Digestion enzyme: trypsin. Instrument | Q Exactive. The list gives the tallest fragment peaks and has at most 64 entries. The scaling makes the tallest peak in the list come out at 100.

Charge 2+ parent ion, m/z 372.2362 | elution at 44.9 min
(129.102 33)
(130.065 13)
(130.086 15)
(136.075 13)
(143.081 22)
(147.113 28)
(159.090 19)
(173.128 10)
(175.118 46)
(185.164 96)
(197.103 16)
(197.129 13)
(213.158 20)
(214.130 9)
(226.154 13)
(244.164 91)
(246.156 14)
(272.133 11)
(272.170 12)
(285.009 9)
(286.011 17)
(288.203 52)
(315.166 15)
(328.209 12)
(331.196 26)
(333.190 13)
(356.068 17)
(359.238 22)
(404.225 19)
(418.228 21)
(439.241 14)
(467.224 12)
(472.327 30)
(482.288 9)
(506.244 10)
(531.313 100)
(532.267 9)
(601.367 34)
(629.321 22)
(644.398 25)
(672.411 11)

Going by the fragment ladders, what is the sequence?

With a charge of 2+, the precursor at m/z 372.2362 amounts to 742.458 Da as a neutral molecule.

The y ladder begins at 19.018 (water plus a proton) and is read from the C-terminus:
y1 147.113: +128.095 = K
y2 244.164: +97.051 = P
y3 331.196: +87.032 = S
y4 418.228: +87.032 = S
y5 531.313: +113.085 = L/I
y6 644.398: +113.085 = L/I
Going from the last y ion to the whole peptide (MH+): 99.07 = V

The sequence assigned to this spectrum is VILSSPK, and its computed mass is 742.459 Da. The masses do not tell L from I, so that choice is not read from the ladders.

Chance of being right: 98%
Ion assignments: y5 (531.313), a2 (185.164), y2 (244.164), y1-H2O (129.102), y1 (147.113), y3 (331.196), y6 (644.398), y4 (418.228), b2 (213.158), y1-NH3 (130.086), y2-H2O (226.154), b5-H2O (482.288)